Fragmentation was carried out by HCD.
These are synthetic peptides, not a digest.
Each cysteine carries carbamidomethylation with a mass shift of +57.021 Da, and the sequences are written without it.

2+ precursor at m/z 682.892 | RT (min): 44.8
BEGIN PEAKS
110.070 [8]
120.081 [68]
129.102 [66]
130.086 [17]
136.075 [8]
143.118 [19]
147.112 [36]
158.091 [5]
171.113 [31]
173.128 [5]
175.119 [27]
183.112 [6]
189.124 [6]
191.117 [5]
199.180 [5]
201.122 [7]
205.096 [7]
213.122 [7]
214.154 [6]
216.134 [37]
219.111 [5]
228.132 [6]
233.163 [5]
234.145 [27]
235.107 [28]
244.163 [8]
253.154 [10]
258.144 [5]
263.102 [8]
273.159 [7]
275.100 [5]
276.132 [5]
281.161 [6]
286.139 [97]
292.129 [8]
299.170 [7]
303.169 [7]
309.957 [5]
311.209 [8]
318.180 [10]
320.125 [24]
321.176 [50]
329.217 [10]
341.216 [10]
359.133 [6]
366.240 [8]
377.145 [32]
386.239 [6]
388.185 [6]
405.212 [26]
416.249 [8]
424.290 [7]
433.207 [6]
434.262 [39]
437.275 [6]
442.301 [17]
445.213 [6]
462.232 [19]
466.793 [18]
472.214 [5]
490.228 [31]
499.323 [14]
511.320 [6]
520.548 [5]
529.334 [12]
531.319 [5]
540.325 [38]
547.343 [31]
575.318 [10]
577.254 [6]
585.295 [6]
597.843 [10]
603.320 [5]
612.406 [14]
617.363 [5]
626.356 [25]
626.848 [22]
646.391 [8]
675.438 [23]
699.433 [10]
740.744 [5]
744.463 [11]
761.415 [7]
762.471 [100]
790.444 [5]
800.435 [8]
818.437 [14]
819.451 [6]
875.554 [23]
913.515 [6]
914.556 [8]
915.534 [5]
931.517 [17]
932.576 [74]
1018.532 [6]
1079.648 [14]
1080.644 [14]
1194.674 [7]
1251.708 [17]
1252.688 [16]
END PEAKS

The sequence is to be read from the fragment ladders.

The 2+ precursor ion, m/z 682.892, has neutral mass 1363.769 Da.

y ladder from the C-terminus, baseline water + proton = 19.018:
y1 147.112: +128.094 = K
y2 234.145: +87.033 = S
y3 321.176: +87.031 = S
y4 434.262: +113.086 = L/I
y5 547.343: +113.081 = L/I
y6 675.438: +128.095 = K
y7 762.471: +87.033 = S
y8 875.554: +113.083 = L/I
y9 932.576: +57.022 = G
y10 1079.648: +147.072 = F
y11 1194.674: +115.026 = D
From the end of the y ladder to the whole peptide (MH+): 170.10 = a mass that would fit A + V, or G + L/I

b ladder from the N-terminus, baseline proton = 1.007:
b2 171.113: +170.106 = a mass that would fit A + V, or G + L/I
b3 286.139: +115.026 = D
b4 433.207: +147.068 = F
b5 490.228: +57.021 = G
b? 818.437: +328.209 = an unresolved gap
b? 931.517: +113.080 = L/I

These singly charged ions give only part of the sequence: {170.106}DFGLSKLLSSK. I and L are not distinguished.

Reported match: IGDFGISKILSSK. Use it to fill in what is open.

- IG: calculated 170.106, observed 170.106
Whole peptide: calculated 1363.771 Da, measured 1363.769.

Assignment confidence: 0.99
Ion assignments:
  120.081 imm. F
  129.102 y1-H2O
  130.086 y1-NH3
  143.118 a2
  147.112 y1
  171.113 b2
  173.128 int. IS-CO
  183.112 int. IS-H2O
  201.122 int. IS
  205.096 int. FG
  216.134 y2-H2O
  234.145 y2
  235.107 int. DF-CO
  258.144 a3
  263.102 int. DF
  286.139 b3
  303.169 y3-H2O
  318.180 int. FGI
  320.125 int. GDF
  321.176 y3
  329.217 y6-H2O²⁺
  377.145 int. GDFG
  386.239 int. GISK
  405.212 a4
  416.249 y4-H2O
  433.207 b4
  434.262 y4
  442.301 int. ISKI
  462.232 a5
  466.793 y9²⁺
  472.214 b5-H2O
  490.228 b5
  529.334 y5-H2O
  531.319 y10-H2O²⁺
  540.325 y10²⁺
  547.343 y5
  585.295 b6-H2O
  597.843 y11²⁺
  626.356 y12²⁺
  675.438 y6
  744.463 y7-H2O
  762.471 y7
  790.444 a8
  800.435 b8-H2O
  818.437 b8
  875.554 y8
  913.515 b9-H2O
  914.556 y9-H2O
  931.517 b9
  932.576 y9
  1079.648 y10
  1080.644 y10 isotope
  1194.674 y11